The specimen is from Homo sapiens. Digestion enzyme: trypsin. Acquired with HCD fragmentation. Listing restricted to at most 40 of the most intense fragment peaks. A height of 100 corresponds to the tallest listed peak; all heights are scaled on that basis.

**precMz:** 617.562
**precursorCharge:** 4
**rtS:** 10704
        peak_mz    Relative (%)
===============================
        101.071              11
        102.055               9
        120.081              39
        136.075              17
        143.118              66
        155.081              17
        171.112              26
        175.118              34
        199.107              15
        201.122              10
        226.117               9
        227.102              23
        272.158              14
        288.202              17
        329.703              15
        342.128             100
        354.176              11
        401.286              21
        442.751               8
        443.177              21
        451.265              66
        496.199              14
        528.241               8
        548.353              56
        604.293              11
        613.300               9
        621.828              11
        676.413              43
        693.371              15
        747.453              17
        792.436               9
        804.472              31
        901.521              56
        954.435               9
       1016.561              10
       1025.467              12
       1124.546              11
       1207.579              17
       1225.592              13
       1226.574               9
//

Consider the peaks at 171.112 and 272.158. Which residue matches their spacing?
The gap is 101.046, which matches threonine (T), residue mass 101.048.

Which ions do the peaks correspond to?
  175.118 y(1) +R
  288.202 y(2) +I
  401.286 y(3) +L
  548.353 y(4) +F
  676.413 y(5) +Q
  747.453 y(6) +A
  804.472 y(7) +G
  901.521 y(8) +P
  451.265 y(8)++
  1016.561 y(9) +D
  621.828 y(11)++ +PE
  171.112 b(2) +GL
  272.158 b(3) +T
  1025.467 b(9)
  1124.546 b(10) +V
  1225.592 b(11) +T
  613.300 b(11)++
  442.751 y(8)-NH3++
  1207.579 b(11)-H2O
  604.293 b(11)-H2O++
  143.118 a(2)
  155.081 int PG
  199.107 int TP
  201.122 int VT
  226.117 int PGA
  227.102 int PE
  342.128 int PED
  354.176 int PGAQ
  443.177 int TPED
  496.199 int PEDPG
  101.071 immonium Q
  102.055 immonium E
  120.081 immonium F

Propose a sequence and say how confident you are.
GLTMLDHEQVTPEDPGAQFLIR
Assignment confidence: firm, 99%

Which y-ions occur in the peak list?
y1, y2, y3, y4, y5, y6, y7, y8, y9 and y11.

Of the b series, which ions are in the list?
b2, b3, b9, b10 and b11.